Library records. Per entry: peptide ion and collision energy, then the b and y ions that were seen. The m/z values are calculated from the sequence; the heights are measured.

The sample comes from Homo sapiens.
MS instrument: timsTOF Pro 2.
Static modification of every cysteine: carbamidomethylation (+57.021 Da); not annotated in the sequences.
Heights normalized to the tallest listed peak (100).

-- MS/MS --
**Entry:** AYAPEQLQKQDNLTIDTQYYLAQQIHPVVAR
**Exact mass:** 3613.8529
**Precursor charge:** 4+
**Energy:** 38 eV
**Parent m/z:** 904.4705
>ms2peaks
559.825 | 100 y10++
791.489 | 92 y7
235.108 | 84 b2
800.902 | 77 b14++
697.899 | 76 y12++
779.430 | 70 y13++
750.378 | 65 b13++
951.497 | 61 y16++
893.984 | 58 y15++
306.145 | 47 b3
1058.563 | 33 y18++
541.346 | 31 y5
919.547 | 29 y8
1008.039 | 28 y17++
678.405 | 27 y6
579.301 | 27 b10++
1118.643 | 26 y10

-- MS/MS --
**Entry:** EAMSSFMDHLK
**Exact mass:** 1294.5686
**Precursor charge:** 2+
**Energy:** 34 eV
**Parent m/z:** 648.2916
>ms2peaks
643.323 | 100 y5
512.283 | 69 y4
506.192 | 67 b5
877.424 | 51 y7
790.392 | 30 y6
964.456 | 21 y8

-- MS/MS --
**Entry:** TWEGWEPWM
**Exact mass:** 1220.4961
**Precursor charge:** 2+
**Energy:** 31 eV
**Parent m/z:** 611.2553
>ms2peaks
433.190 | 100 y3
660.278 | 94 b5
474.198 | 92 b4
288.134 | 82 b2
336.138 | 59 y2
562.233 | 56 y4
417.177 | 55 b3
886.373 | 48 b7
789.320 | 41 b6
1072.452 | 20 b8